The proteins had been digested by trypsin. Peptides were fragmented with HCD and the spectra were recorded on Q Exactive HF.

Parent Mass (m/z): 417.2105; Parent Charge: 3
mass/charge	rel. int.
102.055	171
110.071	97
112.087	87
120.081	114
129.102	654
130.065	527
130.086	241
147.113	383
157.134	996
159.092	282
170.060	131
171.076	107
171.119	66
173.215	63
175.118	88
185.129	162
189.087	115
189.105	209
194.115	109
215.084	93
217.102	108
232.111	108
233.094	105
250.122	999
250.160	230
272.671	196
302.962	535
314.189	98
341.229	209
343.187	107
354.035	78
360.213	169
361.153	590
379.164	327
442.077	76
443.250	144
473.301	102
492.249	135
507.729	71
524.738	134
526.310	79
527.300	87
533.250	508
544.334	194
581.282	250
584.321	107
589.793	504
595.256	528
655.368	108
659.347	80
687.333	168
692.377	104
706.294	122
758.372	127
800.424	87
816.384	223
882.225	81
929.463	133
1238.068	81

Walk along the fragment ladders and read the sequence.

Neutral precursor mass: 1248.610 Da, from m/z 417.2105 at charge 3+.

y ladder, read from the C-terminal end, beginning with water plus a proton (19.018):
y1 147.113: +128.095 = K
y2 250.122: +103.009 = C
y3 379.164: +129.042 = E
y4 492.249: +113.085 = L/I
y5 595.256: +103.007 = C
Gap from the last y ion to MH+: 654.36 = an unassigned stretch

b ladder (N-terminus first), start = proton (1.007):
b2 185.129: +184.122 = a gap consistent with A + L/I
b3 341.229: +156.100 = R
b4 527.300: +186.071 = W
b5 655.368: +128.068 = Q
b6 758.372: +103.004 = C

Sequence with mass gaps: (184.122 Da)RWQCLECK. Each L may be isoleucine.

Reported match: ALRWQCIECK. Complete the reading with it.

184.122: AL, 184.121 by calculation
Peptide mass: 1248.611 Da (calculated).

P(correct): 0.99
Peak annotations:
ion	m/z
y1+	147.113
y2+	250.122
y3+	379.164
y4+	492.249
y5+	595.256
y8++	533.250
y9++	589.793
b2+	185.129
b3+	341.229
b3++	171.119
b4+	527.300
b5+	655.368
b6+	758.372
y1-H2O+	129.102
y1-NH3+	130.086
y2-H2O+	232.111
y2-NH3+	233.094
y3-H2O+	361.153
y6-NH3+	706.294
y8-NH3++	524.738
y9-NH3++	581.282
a2+	157.134
int(CI-CO)	189.105
int(CI)	217.102
int(RW)	343.187
immonium E	102.055
immonium R-NH3	112.087
immonium W	159.092